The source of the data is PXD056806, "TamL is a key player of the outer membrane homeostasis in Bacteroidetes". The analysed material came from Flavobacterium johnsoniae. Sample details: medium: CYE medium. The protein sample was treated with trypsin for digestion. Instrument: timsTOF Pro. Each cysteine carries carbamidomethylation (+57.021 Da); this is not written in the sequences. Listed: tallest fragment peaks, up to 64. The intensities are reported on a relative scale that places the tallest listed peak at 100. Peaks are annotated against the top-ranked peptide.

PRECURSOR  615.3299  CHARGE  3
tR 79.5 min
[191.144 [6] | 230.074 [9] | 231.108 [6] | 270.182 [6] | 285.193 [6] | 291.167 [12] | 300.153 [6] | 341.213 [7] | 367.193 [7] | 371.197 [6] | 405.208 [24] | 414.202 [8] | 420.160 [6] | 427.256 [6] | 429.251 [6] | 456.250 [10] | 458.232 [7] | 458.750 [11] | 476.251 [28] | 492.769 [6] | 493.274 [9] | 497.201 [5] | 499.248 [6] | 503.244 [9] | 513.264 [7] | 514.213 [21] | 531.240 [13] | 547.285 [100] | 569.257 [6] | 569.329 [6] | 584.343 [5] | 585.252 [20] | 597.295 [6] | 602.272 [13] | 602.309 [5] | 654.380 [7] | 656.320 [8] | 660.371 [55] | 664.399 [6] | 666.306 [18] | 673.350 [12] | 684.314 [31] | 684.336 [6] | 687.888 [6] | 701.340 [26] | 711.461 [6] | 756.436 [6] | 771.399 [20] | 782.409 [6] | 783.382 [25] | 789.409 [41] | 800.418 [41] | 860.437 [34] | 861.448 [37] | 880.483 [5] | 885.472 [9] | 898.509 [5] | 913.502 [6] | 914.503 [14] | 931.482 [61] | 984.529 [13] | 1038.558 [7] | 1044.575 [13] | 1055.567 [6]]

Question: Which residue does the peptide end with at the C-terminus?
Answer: K (lysine).

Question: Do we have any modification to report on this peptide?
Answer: No reportable modification.

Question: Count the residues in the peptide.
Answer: The peptide is 20 residues long.

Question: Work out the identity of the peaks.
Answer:
int(AVV)	270.18
y3	291.17
y5	405.21
y6-H2O	458.23
y6	476.25
a5	503.24
b5-NH3	514.21
b5	531.24
y7	547.29
b6-NH3	585.25
b6	602.27
y8	660.37
a7	673.35
b7-NH3	684.31
b7	701.34
y9-H2O	771.40
b8-H2O	782.41
b8-NH3	783.38
y9	789.41
b8	800.42
y10	860.44
y10+i	861.45
b9	913.50
y11	931.48
b10	984.53
b11-NH3	1038.56
y12	1044.58
b11	1055.57

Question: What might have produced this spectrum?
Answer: STDNLAVVLAAELAAGGGSK
Estimated probability: 0.99

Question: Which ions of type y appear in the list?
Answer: y3, y5, y6, y7, y8, y9, y10, y11 and y12.

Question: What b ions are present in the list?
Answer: b5, b6, b7, b8, b9, b10 and b11.

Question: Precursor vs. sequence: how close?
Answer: The expected m/z is 615.3302, making the error -0.5 ppm.

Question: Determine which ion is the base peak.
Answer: The annotation at m/z 547.285 is y7, which stands for the last 7 residues (AAGGGSK), charge 1+.